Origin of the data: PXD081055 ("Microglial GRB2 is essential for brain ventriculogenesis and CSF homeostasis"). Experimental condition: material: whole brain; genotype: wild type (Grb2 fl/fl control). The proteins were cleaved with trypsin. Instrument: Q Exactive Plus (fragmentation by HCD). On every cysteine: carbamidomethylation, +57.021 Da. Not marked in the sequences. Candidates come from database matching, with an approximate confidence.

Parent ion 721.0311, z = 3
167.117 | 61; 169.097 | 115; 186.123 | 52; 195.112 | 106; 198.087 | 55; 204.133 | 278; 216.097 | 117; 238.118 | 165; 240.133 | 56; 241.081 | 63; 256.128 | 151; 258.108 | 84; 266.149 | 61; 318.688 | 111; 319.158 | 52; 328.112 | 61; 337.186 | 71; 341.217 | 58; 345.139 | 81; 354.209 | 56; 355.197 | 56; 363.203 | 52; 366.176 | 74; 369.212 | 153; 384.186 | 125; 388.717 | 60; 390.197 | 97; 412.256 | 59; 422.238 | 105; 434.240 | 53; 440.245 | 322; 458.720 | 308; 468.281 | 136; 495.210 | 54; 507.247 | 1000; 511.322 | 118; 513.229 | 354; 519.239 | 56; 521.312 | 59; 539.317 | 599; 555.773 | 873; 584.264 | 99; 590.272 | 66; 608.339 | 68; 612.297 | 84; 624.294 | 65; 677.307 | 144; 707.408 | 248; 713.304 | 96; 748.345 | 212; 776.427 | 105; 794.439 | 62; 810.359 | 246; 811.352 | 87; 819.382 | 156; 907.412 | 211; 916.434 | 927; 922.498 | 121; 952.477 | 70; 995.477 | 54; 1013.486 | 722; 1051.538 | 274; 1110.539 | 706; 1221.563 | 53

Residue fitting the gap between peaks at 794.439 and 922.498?
Taking the difference yields 128.059, in agreement with glutamine (Q), residue mass 128.059.

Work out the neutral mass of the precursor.
2160.071 Da, found by subtracting 1.00728 from the m/z and multiplying the difference by 3.

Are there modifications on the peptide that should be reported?
No, none.

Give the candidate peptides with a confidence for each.
VPSALAPASQEPPPAASAEADGK
Conf.: very strong
Could also be: nothing close

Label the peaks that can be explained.
167.117: int PP-CO
169.097: int AP
186.123: y2-H2O+
195.112: int PP
198.087: int SQ-H2O
204.133: y2+
216.097: int SQ
238.118: int PSA-H2O
240.133: int APA
256.128: int PSA
258.108: int QE
266.149: b3-H2O+
319.158: y3+
337.186: b4-H2O+
345.139: int SQE
355.197: b4+
363.203: int PPPA
369.212: int PSAL
384.186: int PASQ
390.197: y4+
434.240: int PPPAA
440.245: int PSALA
458.720: y10++
468.281: b5+
507.247: y11++
511.322: a6+
513.229: int PASQE
519.239: y5+
539.317: b6+
555.773: y12++
590.272: y6+
677.307: y7+
707.408: b8+
748.345: y8+
776.427: b9-H2O+
794.439: b9+
819.382: y9+
916.434: y10+
922.498: b10+
995.477: y11-H2O+
1013.486: y11+
1051.538: b11+
1110.539: y12+
1221.563: y13-H2O+

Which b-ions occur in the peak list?
b4, b5, b6, b8, b9, b10 and b11.

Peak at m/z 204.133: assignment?
m/z 204.133 = y2+; the last 2 residues (GK), charge 1+.

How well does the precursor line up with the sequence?
That is an error of +0.7 ppm, since the calculated m/z is 721.0306.